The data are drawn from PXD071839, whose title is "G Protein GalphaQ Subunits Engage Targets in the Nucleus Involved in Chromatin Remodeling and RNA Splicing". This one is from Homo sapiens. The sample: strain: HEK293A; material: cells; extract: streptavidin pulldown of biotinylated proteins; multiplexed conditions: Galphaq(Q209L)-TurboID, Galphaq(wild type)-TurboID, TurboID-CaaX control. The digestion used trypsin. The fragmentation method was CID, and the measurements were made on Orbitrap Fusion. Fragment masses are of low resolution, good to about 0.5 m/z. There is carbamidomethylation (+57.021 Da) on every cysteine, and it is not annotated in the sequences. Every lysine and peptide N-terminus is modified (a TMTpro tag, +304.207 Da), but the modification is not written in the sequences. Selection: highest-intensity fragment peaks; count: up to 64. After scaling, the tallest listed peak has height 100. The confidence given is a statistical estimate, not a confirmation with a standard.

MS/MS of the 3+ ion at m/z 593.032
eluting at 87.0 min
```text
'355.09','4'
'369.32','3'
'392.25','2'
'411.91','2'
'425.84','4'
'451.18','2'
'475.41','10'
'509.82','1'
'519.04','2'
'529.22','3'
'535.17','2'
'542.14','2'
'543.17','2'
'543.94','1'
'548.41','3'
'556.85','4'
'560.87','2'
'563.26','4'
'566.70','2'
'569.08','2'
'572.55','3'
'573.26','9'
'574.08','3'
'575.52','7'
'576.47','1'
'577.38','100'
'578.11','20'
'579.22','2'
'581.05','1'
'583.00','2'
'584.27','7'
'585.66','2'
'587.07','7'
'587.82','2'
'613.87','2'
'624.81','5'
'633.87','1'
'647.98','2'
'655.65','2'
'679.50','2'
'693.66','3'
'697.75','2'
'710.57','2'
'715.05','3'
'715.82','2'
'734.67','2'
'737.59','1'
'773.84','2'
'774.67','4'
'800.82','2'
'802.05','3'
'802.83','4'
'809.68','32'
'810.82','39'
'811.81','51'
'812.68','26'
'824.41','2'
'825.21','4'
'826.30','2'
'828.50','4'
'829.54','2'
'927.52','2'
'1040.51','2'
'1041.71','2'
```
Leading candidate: KLVSIVHGCR (99%)
Calculated monoisotopic mass: 1776.0689 Da
Explained intensity: 10%
Cleavages seen: 8 of 9
Species: Homo sapiens
Observed mass: 1776.074 Da
Stretches of unproven order: G8-C9
Interpreted peaks:
| m/z | ion |
|---|---|
| 529.22 | y4 |
| 828.50 | y7 |
| 927.52 | y8 |
| 369.32 | b1++ |
| 425.84 | b2++ |
| 475.41 | b3++ |
| 519.04 | b4++ |
| 575.52 | b5++ |
| 693.66 | b7++ |
| 802.05 | b9++ |
| 829.54 | y7 isotope |